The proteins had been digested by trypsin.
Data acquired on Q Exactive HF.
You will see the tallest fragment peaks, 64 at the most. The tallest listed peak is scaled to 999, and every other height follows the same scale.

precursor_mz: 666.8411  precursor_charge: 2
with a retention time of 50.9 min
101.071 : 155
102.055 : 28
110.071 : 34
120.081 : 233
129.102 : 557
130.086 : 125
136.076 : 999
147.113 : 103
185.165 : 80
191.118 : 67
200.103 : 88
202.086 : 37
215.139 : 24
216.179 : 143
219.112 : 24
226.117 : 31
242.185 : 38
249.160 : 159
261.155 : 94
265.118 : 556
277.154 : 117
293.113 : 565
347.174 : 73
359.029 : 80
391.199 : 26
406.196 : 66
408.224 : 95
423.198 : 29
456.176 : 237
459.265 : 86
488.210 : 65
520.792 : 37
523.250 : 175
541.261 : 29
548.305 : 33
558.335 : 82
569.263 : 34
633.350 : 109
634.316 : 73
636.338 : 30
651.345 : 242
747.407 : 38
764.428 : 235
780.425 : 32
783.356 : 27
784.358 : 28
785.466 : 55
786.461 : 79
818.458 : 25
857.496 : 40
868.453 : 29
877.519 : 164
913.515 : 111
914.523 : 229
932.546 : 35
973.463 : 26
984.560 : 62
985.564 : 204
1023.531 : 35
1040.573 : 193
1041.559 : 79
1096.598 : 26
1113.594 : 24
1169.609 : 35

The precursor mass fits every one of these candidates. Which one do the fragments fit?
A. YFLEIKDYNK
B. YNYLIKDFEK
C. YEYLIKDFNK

(C)

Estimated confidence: good
Interpreted peaks: 102.055: Imm-E, 120.081: Imm-F, 129.102: y1-H2O, 130.086: y1-NH3, 136.076: Imm-Y, 147.113: y1, 242.185: internal IK, 249.160: internal YL-CO, 261.155: y2, 265.118: a2, 277.154: internal YL, 293.113: b2, 391.199: y3-NH3, 406.196: internal EYL, 408.224: y3, 456.176: b3, 520.792: y8++, 523.250: y4, 541.261: a4, 569.263: b4, 634.316: y5-NH3, 651.345: y5, 747.407: y6-NH3, 764.428: y6, 877.519: y7, 1040.573: y8, 1169.609: y9
Probably co-isolated: FAQAGANIVLNGR/2 at m/z 665.86, with 219.112: b2, 347.174: b3, 459.265: y4, 558.335: y5, 785.466: y7, 913.515: y9, 984.560: y10